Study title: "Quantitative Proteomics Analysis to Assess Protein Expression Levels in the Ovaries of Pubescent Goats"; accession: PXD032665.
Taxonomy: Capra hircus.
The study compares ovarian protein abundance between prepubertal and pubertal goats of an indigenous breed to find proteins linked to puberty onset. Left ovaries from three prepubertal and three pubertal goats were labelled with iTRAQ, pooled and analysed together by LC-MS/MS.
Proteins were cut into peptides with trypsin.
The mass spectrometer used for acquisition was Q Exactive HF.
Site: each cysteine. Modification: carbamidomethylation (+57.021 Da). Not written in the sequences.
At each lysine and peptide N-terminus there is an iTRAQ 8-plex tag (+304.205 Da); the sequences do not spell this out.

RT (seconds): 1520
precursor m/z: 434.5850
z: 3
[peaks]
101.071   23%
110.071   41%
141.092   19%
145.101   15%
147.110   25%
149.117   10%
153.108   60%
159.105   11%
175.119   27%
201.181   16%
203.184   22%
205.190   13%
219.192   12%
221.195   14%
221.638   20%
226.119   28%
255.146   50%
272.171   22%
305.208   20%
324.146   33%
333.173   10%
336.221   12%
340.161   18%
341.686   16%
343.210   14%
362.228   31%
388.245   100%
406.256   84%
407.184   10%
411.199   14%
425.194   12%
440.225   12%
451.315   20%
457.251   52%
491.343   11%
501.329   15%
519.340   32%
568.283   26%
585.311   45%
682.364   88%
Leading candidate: TITPQNAPR (confident)
Modifications: only the fixed ones
Molecular formula: C49[13C]7H96N17[15N]O17
Calculated monoisotopic mass: 1300.7406 Da
Bond coverage: 8 of 8
Precursor neutral mass: 1300.733 Da
Order taken from the database: none
Explained peaks:
  682.36 y6
  406.26 b1
  457.25 y4
  255.15 y2-NH3
  585.31 y5
  519.34 b2
  226.12 int. PQ
  175.12 y1
  568.28 y5-NH3
  101.07 immonium Q
  272.17 y2
  340.16 int. PQN
  341.69 y6 2+
  501.33 b2-H2O
  411.20 int. PQNA
  343.21 y3
  440.23 y4-NH3
  491.34 a2
  333.17 y6-NH3 2+